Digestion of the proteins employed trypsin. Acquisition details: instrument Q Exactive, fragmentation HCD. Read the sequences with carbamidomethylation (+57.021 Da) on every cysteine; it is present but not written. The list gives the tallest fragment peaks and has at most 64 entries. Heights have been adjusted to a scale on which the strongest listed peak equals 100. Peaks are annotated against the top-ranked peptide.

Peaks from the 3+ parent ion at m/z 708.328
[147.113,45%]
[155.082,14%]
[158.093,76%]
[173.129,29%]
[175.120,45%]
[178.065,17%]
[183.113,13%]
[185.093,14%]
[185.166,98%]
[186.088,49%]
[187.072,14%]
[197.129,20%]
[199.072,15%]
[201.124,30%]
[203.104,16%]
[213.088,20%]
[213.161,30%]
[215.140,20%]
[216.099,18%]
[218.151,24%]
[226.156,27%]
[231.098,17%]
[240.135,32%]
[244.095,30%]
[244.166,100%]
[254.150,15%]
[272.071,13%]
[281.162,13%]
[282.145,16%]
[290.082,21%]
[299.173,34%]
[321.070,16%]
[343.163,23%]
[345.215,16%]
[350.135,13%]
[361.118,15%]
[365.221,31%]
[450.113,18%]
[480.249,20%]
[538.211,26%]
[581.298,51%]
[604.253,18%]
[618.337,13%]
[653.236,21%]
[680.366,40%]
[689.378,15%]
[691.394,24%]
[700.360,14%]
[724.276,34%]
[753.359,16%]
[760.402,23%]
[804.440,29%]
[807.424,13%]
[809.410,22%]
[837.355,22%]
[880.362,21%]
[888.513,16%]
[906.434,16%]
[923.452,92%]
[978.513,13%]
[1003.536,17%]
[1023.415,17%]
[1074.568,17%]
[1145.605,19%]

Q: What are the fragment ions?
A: y1 147.113; y2 244.166; y3 345.215; y5 618.337; y6 689.378; y7 760.402; y8 888.513; y9 1003.536; y10 1074.568; y11 1145.605; b2 186.088; b3 299.173; y2-H2O 226.156; b3-H2O 281.162; b3-NH3 282.145; a2 158.093; internal-CEA 361.118; internal-ECC 450.113

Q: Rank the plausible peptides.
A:
- NALTECCEAADKAACLTPK (99%)

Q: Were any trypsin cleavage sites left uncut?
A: Uncut after K12; total 1.

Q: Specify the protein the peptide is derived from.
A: Albumin (ALB, Q6WDN9, Cavia porcellus), residues 187 to 205.

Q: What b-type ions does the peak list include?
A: b2 and b3.

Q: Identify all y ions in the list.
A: y1, y2, y3, y5, y6, y7, y8, y9, y10 and y11.